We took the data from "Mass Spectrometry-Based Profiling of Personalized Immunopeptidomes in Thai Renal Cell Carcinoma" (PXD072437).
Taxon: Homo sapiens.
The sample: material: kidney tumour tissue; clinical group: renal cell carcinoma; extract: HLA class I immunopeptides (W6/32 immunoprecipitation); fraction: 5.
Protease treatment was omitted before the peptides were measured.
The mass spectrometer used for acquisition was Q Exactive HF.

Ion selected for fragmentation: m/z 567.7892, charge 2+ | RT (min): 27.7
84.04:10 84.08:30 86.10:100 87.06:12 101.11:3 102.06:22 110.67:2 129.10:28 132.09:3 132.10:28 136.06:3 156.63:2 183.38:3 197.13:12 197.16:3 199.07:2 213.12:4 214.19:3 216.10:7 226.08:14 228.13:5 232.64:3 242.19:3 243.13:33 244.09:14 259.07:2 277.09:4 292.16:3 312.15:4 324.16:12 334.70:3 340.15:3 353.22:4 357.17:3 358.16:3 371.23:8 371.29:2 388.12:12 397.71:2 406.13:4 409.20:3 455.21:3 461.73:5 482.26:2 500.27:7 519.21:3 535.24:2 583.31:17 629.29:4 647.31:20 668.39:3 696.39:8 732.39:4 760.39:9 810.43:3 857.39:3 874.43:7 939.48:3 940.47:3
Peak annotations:
84.04: immonium E-18
84.08: immonium K-17
86.10: immonium L/I
87.06: immonium N
101.11: a_1
102.06: immonium E
132.10: y_1
214.19: a_2
216.10: int(NE-28)
226.08: int(NE-18)
228.13: int(IN)
242.19: b_2
243.13: y_2-18
244.09: int(NE)
259.07: int(EM(+15.99)-18)
277.09: int(EM(+15.99))
324.16: b_5^2
353.22: b_3-18
358.16: y_3-17
371.23: b_3
388.12: int(EEM(+15.99)-18)
406.13: int(EEM(+15.99))
482.26: b_4-18
500.27: b_4
519.21: int(LEEM(+15.99))
583.31: b_5-64
629.29: b_5-18
647.31: b_5
732.39: a_6
760.39: b_6
810.43: b_7-64
874.43: b_7
939.48: b_8-64
Leading candidate: KLEEM(+15.99)INEL (confident, 99%)
Modified residues: oxidation on M5; Molecular formula: C48H83N11O18S; Calculated mass: 1133.5638 Da; Error: +0.0 ppm; Backbone bonds with an ion: 7 of 8; Protein match: Transmembrane emp24 domain-containing protein 2 (TMED2, Q15363); Position in protein: 129-137; Residues whose order the peaks leave open: K1-L2